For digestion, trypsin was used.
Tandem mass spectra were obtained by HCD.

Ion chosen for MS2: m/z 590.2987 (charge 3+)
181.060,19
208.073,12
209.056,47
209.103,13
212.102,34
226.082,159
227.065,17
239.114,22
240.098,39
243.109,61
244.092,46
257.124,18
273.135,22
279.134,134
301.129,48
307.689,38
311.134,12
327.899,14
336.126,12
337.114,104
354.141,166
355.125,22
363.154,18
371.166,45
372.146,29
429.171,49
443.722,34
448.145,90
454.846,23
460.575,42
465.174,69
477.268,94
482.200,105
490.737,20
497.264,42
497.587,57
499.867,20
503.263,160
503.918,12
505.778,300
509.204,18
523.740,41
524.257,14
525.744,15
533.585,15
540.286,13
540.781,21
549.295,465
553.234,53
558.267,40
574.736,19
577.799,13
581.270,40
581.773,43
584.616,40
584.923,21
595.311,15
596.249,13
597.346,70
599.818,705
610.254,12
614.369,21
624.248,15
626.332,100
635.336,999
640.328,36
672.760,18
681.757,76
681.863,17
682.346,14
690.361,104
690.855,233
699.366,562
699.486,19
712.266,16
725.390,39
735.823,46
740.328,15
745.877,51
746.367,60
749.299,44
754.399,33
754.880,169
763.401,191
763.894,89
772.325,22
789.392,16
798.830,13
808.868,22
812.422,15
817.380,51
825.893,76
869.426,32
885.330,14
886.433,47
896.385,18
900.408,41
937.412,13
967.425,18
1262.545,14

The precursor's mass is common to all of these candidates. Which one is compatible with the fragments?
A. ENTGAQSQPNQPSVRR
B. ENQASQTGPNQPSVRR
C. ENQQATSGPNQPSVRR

The answer is C. Matched b and y ions: 5 for A, 8 for B and 11 for C.

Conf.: confident, 99%
Fragment ions:
ion	m/z
y12++	635.336
y11++	599.818
y13++	699.366
y10++	549.295
y9++	505.778
y13-NH3++	690.855
y14++	763.401
y14-NH3++	754.880
b3-H2O	354.141
b2-H2O	226.082
b4-H2O	482.200
y13-H2O++	690.361
y12-H2O++	626.332
y8++	477.268
y5-NH3	597.346
int(NQ)	243.109
b5-H2O	553.234
b2	244.092
int(NQQ)	371.166
y9-NH3++	497.264
parent-NH3+++	584.616
y5++	307.689
int(PN)	212.102
y14-H2O++	754.399
b3	372.146
b3-NH3	355.125
y5	614.369
y10-NH3++	540.781
int(QQ)	257.124
b9-NH3	896.385
b2-NH3	227.065
y10-H2O++	540.286